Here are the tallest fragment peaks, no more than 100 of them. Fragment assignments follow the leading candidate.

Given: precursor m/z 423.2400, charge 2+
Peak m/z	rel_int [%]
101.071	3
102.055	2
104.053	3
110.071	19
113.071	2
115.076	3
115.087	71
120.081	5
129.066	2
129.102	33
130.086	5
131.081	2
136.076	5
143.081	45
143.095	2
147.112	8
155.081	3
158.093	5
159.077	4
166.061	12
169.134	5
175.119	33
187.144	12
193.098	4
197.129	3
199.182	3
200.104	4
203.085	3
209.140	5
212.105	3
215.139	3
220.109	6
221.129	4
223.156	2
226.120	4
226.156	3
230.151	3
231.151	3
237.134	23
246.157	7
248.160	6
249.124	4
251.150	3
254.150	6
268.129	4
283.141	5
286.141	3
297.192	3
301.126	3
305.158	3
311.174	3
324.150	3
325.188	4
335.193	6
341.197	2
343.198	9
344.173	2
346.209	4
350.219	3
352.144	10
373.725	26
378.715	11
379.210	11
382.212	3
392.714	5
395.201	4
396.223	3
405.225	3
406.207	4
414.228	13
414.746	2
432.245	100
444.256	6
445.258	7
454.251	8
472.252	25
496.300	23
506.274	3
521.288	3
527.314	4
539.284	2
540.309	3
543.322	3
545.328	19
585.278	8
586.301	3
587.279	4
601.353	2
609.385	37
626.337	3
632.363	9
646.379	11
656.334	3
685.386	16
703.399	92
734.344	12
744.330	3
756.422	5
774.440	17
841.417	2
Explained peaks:
  147.11 y1
  248.16 y2
  335.19 y3
  432.25 y4
  545.33 y5
  646.38 y6
  703.40 y7
  774.44 y8
  143.08 b2
  200.10 b3
  414.23 b5
  129.10 y1-H2O
  130.09 y1-NH3
  230.15 y2-H2O
  527.31 y5-H2O
  685.39 y7-H2O
  343.20 y7-H2O 2+
  756.42 y8-H2O
  378.72 y8-H2O 2+
  379.21 y8-NH3 2+
  283.14 b4-H2O
  396.22 b5-H2O
  115.09 a2
  101.07 int(AG-CO)
  129.07 int(AG)
  131.08 int(GT-CO)
  159.08 int(GT)
  187.14 int(TL-CO)
  197.13 int(TL-H2O)
  215.14 int(TL)
  268.13 int(PST-H2O)
  286.14 int(PST)
Candidates, best first:
  AAGTLPSTK: 99%
Mods: none
Theoretical neutral mass: 844.4654 Da
Intensity explained: 55%
Bonds covered: 8 of 8
Organism: Akkermansia muciniphila
Neutral mass: 844.465 Da
Order not shown by the fragments: none

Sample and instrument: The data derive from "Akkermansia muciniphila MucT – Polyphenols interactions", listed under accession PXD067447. This one is from Akkermansia muciniphila ATCC BAA-835. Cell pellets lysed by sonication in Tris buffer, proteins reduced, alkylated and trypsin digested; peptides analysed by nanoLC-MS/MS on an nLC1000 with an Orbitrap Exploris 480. Conditions of this sample: strain: MucT (ATCC BAA-835); material: cells; medium: basal medium; treatment: vehicle control; time: 21 h. The proteins underwent trypsin digestion. Precursors were fragmented using HCD; instrument: Orbitrap Exploris 480.